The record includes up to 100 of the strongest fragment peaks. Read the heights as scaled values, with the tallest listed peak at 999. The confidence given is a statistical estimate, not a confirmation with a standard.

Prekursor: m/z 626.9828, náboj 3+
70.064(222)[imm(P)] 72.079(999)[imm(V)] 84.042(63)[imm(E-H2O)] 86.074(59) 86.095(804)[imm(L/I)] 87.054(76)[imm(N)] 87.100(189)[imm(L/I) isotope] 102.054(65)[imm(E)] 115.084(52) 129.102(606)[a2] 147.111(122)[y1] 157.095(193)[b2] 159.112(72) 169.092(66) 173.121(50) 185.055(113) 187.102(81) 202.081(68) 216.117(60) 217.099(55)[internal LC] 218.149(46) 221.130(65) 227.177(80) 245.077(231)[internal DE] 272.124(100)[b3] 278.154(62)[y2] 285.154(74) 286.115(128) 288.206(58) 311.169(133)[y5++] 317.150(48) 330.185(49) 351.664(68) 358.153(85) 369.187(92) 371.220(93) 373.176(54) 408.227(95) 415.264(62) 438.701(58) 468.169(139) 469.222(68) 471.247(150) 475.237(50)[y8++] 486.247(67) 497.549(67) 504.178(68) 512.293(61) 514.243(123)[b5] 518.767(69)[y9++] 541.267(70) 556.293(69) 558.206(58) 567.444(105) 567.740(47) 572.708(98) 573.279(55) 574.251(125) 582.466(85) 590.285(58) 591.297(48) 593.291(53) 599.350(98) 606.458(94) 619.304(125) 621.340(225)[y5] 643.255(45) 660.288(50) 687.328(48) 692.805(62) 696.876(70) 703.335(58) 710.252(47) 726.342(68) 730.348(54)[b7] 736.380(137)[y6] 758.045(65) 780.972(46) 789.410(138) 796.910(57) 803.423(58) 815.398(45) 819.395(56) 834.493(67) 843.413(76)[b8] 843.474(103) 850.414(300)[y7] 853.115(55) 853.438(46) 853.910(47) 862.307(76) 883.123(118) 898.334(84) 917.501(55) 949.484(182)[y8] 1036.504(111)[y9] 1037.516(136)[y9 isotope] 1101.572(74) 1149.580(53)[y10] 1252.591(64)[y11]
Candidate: GVDELLCISVNDPFVMK
Certainty: 99%
Molecular formula: C83H135N19O26S2
Precursor mass error: -0.1 ppm
Intensity explained: 51%
Bond coverage: 12 of 16
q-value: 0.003
Source protein: Glutaredoxin-dependent peroxiredoxin (L484_001936, W9SEV0)
Neutral mass: 1877.927 Da

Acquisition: Species of origin: Morus alba. The sample: material: suspension culture cells; extract: total protein, phenol extraction, tryptic digest; time: 72 h. The proteins had been digested by trypsin. Setup: 6550 iFunnel Q-TOF LC/MS, CID.